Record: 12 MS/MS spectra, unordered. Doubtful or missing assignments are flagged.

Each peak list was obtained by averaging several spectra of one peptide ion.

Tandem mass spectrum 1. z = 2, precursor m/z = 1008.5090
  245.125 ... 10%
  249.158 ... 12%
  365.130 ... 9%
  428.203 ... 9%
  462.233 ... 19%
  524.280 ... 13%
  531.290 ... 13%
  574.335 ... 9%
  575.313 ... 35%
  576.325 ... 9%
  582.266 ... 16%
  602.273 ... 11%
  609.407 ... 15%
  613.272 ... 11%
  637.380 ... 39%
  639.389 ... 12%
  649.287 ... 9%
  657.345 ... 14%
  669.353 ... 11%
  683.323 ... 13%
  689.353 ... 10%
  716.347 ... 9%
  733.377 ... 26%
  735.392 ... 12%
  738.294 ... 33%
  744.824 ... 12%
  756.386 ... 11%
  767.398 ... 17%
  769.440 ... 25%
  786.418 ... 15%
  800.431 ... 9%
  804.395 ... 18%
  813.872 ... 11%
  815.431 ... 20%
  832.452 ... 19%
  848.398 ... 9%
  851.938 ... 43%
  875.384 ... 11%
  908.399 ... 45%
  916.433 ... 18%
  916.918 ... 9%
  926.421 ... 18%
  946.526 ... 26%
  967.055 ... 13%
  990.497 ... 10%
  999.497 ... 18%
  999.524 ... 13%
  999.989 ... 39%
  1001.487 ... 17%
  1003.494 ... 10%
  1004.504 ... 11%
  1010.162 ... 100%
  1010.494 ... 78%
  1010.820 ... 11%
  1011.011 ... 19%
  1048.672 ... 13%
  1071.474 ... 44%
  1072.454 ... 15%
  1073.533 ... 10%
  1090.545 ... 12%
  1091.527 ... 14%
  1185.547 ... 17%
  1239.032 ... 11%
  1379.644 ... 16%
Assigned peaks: 738.294 (y6), 908.399 (y8 +GL), 1071.474 (y9 +Y), 916.433 (y16^2+), 462.233 (b4), 575.313 (b5 +L), 733.377 (b7 +GT), 832.452 (b8 +V), 716.347 (b7-17), 815.431 (b8-17), 1090.545 (b10-18), 1091.527 (b10-17), 999.497 (precursor-18^2+), 999.989 (precursor-17^2+), 576.325 (b5 iso1)
First choice: AIYNLGTVLYGLAEDTM[Oxidation]R
Conf.: fairly high, 90%
PTMs: oxidation on M17
Molecular formula: C89H142N22O29S
Calculated mass: 2015.0034 Da
Matched intensity: 30%

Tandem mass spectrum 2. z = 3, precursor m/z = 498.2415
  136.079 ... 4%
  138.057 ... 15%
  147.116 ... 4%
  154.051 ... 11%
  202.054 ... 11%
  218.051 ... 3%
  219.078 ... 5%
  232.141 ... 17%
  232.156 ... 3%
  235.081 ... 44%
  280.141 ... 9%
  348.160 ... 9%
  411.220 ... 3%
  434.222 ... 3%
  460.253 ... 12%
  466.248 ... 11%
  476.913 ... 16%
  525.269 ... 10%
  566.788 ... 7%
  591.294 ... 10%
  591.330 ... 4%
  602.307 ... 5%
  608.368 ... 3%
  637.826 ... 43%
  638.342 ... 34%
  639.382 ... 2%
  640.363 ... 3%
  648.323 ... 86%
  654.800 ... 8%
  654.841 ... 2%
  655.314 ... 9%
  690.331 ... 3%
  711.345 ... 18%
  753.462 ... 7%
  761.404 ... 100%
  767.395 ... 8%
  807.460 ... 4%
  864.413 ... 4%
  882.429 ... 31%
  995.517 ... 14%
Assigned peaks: 147.116 (y1 +K), 411.220 (y3 +YT), 525.269 (y4 +N), 638.342 (y5 +L), 767.395 (y6 +E), 882.429 (y7 +D), 995.517 (y8 +L), 566.788 (y9^2+ +H), 602.307 (y10^2+ +A), 637.826 (y11^2+ +A), 711.345 (y12^2+ +M[Oxidation]), 219.078 (b2 +AM[Oxidation]), 864.413 (y7-18), 434.222 (b5-64), 476.913 (precursor-64^3+), 280.141 (int AAH), 136.079 (Imm-Y)
First choice: AM[Oxidation]AAHLDELNYTK
Conf.: high, 99%
PTMs: oxidation on M2
Molecular formula: C64H101N17O22S
Calculated mass: 1491.7028 Da
Matched intensity: 37%

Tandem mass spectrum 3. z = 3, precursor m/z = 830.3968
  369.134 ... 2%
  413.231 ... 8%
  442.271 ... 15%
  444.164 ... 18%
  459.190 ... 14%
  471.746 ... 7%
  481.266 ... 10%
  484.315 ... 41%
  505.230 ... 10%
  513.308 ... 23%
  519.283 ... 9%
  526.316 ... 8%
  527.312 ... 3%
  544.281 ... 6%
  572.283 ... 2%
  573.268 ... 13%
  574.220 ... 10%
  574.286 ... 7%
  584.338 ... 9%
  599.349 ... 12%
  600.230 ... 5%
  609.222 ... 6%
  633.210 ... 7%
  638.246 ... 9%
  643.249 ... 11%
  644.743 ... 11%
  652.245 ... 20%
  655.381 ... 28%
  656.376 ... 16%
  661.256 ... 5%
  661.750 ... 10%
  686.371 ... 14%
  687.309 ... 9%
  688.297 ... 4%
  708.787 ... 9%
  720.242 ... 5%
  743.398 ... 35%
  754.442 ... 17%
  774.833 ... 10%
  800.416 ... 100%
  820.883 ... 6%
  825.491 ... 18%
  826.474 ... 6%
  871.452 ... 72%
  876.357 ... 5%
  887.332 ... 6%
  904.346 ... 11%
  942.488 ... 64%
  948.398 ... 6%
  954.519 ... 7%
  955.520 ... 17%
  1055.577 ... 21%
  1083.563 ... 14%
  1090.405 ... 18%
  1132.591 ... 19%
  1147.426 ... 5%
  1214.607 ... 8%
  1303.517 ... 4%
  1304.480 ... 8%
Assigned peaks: 484.315 (y4), 599.349 (y5 +D), 686.371 (y6 +S), 743.398 (y7 +G), 800.416 (y8 +G), 871.452 (y9 +A), 942.488 (y10 +A), 471.746 (y10^2+), 1055.577 (y11 +I), 459.190 (b4), 572.283 (b5 +L), 687.309 (b6 +D), 904.346 (b8 +C[Carbamidomethyl]G), 1090.405 (b10 +GE), 1147.426 (b11 +G), 519.283 (y11-18^2+), 887.332 (b8-17), 1303.517 (b13-18), 1304.480 (b13-17), 544.281 (a5), 876.357 (a8)
First choice: ALNC[Carbamidomethyl]LDC[Carbamidomethyl]GGEGSSLIAAGGSDPVLR
Conf.: high, 99%
PTMs: carbamidomethylation on C4 and carbamidomethylation on C7
Molecular formula: C101H169N31O38S2
Calculated mass: 2488.1686 Da
Matched intensity: 53%

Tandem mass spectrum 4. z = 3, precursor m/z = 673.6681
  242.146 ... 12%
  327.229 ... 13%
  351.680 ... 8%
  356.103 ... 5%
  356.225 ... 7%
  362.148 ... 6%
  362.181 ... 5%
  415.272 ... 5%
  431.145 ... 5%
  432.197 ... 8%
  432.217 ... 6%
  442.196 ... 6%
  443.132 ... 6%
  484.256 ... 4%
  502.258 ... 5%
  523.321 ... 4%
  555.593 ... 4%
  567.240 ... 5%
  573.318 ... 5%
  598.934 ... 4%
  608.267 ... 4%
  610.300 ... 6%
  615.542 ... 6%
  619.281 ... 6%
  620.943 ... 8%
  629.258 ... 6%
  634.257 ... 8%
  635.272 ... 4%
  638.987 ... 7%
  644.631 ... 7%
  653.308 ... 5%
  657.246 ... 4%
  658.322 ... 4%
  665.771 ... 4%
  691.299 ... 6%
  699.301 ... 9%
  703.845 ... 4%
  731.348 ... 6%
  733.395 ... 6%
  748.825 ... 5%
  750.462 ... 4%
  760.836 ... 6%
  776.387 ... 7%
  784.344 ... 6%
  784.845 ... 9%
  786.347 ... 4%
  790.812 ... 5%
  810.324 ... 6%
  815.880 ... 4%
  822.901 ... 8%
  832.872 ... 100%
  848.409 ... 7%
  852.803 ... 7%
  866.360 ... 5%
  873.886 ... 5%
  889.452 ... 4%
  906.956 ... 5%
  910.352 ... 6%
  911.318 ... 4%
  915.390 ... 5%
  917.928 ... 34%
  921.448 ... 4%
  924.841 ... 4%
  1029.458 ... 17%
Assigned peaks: 432.197 (y3 +C[Carbamidomethyl]PR), 634.257 (y5 +SD), 1029.458 (y9), 619.281 (y11^2+ +HA), 699.301 (y12^2+ +C[Carbamidomethyl]), 748.825 (y13^2+ +V), 784.344 (y14^2+ +A), 832.872 (y15^2+ +P), 917.928 (y17^2+ +GL), 242.146 (b3 +ALG), 523.321 (b6 +LPA), 915.390 (y8-17), 784.845 (y14^2+ iso1)
First choice: ALGLPAVC[Carbamidomethyl]HAPANISDC[Carbamidomethyl]PR
Conf.: high, 99%
PTMs: carbamidomethylation on C8 and carbamidomethylation on C17
Molecular formula: C85H139N27O26S2
Calculated mass: 2017.9826 Da
Matched intensity: 44%

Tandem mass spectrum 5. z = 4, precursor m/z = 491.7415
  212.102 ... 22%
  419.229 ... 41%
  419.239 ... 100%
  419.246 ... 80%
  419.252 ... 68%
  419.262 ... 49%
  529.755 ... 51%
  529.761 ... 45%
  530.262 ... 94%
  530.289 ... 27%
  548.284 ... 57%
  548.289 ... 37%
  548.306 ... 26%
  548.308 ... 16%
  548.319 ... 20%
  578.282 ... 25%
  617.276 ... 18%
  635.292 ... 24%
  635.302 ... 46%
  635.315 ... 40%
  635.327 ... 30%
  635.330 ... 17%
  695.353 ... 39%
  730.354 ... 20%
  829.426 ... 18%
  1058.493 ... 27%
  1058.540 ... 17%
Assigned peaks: 419.246 (y3 +MIR), 548.284 (y4 +E), 695.353 (y5 +F), 829.426 (b7), 1058.493 (b9 +ND), 529.755 (b9^2+), 578.282 (b10^2+ +P), 635.302 (b11^2+ +N), 212.102 (int PN)
First choice: DNVLHHLNDPNFEMIR
Conf.: fairly high, 90%
PTMs: none
Molecular formula: C85H130N26O26S
Calculated mass: 1962.9370 Da
Matched intensity: 35%

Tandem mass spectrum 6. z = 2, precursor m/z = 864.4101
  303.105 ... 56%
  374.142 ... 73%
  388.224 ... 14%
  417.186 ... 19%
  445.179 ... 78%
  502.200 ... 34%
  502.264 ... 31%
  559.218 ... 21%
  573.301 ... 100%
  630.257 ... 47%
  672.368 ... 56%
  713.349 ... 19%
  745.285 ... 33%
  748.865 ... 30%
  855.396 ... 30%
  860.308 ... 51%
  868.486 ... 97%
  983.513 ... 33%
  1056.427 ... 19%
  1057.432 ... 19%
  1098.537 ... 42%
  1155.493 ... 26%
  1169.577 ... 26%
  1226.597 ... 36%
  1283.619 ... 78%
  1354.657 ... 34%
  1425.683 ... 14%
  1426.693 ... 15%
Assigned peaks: 388.224 (y3 +NVR), 502.264 (y4 +N), 573.301 (y5 +A), 672.368 (y6 +V), 868.486 (y8 +PV), 983.513 (y9 +D), 1098.537 (y10 +D), 1169.577 (y11 +A), 1226.597 (y12 +G), 1283.619 (y13 +G), 1354.657 (y14 +A), 1425.683 (y15 +A), 713.349 (y15^2+), 748.865 (y16^2+ +A), 303.105 (b3 +C[Carbamidomethyl]AA), 374.142 (b4 +A), 445.179 (b5 +A), 502.200 (b6 +G), 559.218 (b7 +G), 630.257 (b8 +A), 745.285 (b9 +D), 860.308 (b10 +D), 1056.427 (b12 +PV), 1155.493 (b13 +V), 417.186 (a5), 855.396 (precursor-18^2+), 1057.432 (b12 iso1), 1426.693 (y15 iso1)
First choice: C[Carbamidomethyl]AAAAGGADDPVVANNVR
Conf.: high, 99%
PTMs: carbamidomethylation on C1
Molecular formula: C69H114N24O26S
Calculated mass: 1726.8057 Da
Matched intensity: 100%

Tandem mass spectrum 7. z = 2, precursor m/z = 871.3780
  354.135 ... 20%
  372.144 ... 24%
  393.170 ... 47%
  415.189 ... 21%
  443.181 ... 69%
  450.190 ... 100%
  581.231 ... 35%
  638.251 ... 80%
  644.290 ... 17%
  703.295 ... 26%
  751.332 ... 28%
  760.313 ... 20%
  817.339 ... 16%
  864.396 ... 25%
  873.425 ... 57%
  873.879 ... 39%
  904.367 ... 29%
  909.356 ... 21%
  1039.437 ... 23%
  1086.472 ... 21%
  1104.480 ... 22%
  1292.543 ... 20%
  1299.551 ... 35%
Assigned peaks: 393.170 (y3 +PYN), 450.190 (y4 +G), 581.231 (y5 +M), 638.251 (y6 +G), 751.332 (y7 +I), 1039.437 (y11), 1299.551 (y13 +PY), 372.144 (b5), 443.181 (b6 +A), 703.295 (b8 +PY), 760.313 (b9 +G), 817.339 (b10 +G), 904.367 (b11 +S), 1104.480 (b13 +SI), 1292.543 (b15 +GM), 354.135 (b5-18), 1086.472 (b13-18), 415.189 (a6)
First choice: DAAGGAPYGGSSIGMGPYN
Conf.: high, 99%
PTMs: none
Molecular formula: C74H108N20O27S
Calculated mass: 1740.7413 Da
Matched intensity: 80%

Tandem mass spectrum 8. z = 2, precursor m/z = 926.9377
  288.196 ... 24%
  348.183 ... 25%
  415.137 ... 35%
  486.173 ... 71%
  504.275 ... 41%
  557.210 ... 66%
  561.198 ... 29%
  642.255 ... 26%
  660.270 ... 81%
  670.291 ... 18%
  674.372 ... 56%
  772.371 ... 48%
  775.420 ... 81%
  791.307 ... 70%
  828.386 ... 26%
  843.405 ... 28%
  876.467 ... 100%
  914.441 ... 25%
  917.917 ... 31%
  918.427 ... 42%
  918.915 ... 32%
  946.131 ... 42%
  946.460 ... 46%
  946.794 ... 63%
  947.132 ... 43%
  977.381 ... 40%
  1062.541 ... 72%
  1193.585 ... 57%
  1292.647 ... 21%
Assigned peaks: 288.196 (y2 +LR), 504.275 (y4 +TD), 674.372 (y6 +GL), 775.420 (y7 +T), 876.467 (y8 +T), 1062.541 (y9 +W), 1193.585 (y10 +M), 1292.647 (y11 +V), 561.198 (b7), 660.270 (b8 +V), 791.307 (b9 +M), 977.381 (b10 +W), 642.255 (b8-18), 917.917 (precursor-18^2+), 918.427 (precursor-18^2+ iso1), 918.915 (precursor-18^2+ iso2)
First choice: AGAGSGC[Carbamidomethyl]VMWTTGLTDLR
Conf.: fairly high, 90%
PTMs: carbamidomethylation on C7
Molecular formula: C77H125N23O26S2
Calculated mass: 1851.8608 Da
Matched intensity: 60%

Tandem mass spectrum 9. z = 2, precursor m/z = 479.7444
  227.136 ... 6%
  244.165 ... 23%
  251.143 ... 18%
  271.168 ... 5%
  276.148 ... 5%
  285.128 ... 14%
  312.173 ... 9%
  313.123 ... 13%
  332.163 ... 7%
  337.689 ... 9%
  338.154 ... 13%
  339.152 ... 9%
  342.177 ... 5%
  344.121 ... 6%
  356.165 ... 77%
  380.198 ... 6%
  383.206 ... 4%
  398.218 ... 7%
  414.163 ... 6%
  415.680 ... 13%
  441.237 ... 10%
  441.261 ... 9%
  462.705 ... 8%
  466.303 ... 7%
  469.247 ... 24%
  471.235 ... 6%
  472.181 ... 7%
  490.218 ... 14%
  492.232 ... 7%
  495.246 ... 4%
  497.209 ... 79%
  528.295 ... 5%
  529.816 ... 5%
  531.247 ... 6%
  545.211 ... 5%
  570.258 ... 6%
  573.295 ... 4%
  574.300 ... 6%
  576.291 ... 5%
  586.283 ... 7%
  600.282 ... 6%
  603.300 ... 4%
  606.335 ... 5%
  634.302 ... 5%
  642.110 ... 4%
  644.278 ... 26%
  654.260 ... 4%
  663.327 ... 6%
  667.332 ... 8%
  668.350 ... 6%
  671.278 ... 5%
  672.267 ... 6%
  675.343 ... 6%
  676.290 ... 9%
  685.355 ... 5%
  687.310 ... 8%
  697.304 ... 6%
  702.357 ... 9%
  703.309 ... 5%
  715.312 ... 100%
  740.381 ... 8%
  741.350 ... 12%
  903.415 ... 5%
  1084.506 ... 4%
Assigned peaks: 244.165 (y2 +PK), 490.218 (y4 +MD), 603.300 (y5 +I), 740.381 (y6 +H), 356.165 (b3 +AFH), 469.247 (b4 +I), 600.282 (b5 +M), 715.312 (b6 +D), 227.136 (y2-17), 586.283 (y5-17), 338.154 (b3-18), 697.304 (b6-18), 687.310 (a6), 471.235 (precursor-17^2+), 251.143 (int HI), 285.128 (int FH), 344.121 (int MDP), 497.209 (int HIMD)
First choice: AFHIMDPK
Conf.: high, 99%
PTMs: none
Molecular formula: C44H67N11O11S
Calculated mass: 957.4742 Da
Matched intensity: 56%

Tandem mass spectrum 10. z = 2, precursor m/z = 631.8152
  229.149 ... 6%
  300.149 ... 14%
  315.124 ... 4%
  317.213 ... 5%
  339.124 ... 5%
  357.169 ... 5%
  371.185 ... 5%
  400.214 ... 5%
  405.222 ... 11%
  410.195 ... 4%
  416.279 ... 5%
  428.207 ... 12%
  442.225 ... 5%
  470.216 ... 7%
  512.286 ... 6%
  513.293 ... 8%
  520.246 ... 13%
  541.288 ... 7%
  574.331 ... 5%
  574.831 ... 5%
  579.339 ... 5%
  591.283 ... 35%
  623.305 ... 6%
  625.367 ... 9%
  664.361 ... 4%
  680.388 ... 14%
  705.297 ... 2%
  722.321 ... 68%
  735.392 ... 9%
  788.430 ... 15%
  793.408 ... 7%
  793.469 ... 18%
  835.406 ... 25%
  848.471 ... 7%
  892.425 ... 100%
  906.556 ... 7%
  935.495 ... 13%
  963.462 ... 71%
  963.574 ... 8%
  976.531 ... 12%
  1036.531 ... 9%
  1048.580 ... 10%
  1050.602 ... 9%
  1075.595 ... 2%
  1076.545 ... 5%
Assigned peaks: 405.222 (y3 +MVR), 520.246 (y4 +D), 591.283 (y5 +A), 722.321 (y6 +M), 835.406 (y7 +L), 892.425 (y8 +G), 963.462 (y9 +A), 1076.545 (y10 +I), 300.149 (b3 +ADI), 371.185 (b4 +A), 428.207 (b5 +G), 541.288 (b6 +L), 705.297 (y6-17), 410.195 (b5-18), 400.214 (a5), 513.293 (a6), 357.169 (int DIAG)
First choice: ADIAGLMADMVR
Conf.: high, 99%
PTMs: none
Molecular formula: C52H91N15O17S2
Calculated mass: 1261.6159 Da
Matched intensity: 64%

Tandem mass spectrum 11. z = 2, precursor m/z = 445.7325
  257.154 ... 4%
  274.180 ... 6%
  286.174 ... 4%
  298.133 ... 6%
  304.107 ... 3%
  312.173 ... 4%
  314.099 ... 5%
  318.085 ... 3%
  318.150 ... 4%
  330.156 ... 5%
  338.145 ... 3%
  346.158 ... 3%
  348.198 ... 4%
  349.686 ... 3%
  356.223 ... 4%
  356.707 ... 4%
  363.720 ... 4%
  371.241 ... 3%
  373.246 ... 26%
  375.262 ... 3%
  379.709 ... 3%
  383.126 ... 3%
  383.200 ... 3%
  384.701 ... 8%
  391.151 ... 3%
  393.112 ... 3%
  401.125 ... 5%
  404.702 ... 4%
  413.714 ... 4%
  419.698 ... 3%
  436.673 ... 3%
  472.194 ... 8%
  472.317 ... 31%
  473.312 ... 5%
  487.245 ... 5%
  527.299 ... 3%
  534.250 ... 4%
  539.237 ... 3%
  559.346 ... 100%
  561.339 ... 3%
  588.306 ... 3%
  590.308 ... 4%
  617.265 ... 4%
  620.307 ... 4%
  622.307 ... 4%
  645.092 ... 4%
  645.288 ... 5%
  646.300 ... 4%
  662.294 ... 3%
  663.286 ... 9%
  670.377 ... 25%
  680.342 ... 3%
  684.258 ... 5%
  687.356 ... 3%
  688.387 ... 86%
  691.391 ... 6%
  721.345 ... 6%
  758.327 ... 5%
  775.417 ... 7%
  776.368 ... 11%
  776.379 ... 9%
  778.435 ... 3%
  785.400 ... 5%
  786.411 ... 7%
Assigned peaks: 274.180 (y2 +VR), 373.246 (y3 +V), 472.317 (y4 +V), 559.346 (y5 +S), 688.387 (y6 +E), 775.417 (y7 +S), 617.265 (b6), 257.154 (y2-17), 356.223 (y3-17), 670.377 (y6-18), 401.125 (b4-18), 304.107 (a3), 286.174 (int SVV), 473.312 (y4 iso1)
First choice: DSESVVVR
Conf.: high, 99%
PTMs: none
Molecular formula: C36H63N11O15
Calculated mass: 889.4505 Da
Matched intensity: 58%

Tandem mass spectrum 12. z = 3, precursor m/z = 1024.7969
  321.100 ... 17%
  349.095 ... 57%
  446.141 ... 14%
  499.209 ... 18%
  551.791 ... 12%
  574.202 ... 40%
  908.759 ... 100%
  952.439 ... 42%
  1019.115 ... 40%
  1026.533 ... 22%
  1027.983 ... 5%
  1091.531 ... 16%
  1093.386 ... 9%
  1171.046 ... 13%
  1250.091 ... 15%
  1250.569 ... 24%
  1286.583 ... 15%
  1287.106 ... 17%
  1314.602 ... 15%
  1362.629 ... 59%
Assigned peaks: 551.791 (y10^2+), 1171.046 (y21^2+), 1250.091 (y23^2+ +SA), 1362.629 (y26^2+ +PGA), 908.759 (y26^3+), 952.439 (y27^3+ +M), 349.095 (b3 +C[Carbamidomethyl]GM), 446.141 (b4 +P), 574.202 (b6 +GA), 1093.386 (b11), 321.100 (a3), 1019.115 (precursor-17^3+)
First choice: C[Carbamidomethyl]GMPGASAC[Carbamidomethyl]SNPAAHLSWDGIHLTEAAYK
Conf.: low, 60%

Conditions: The sample derives from Zea mays. Fragmented by CID.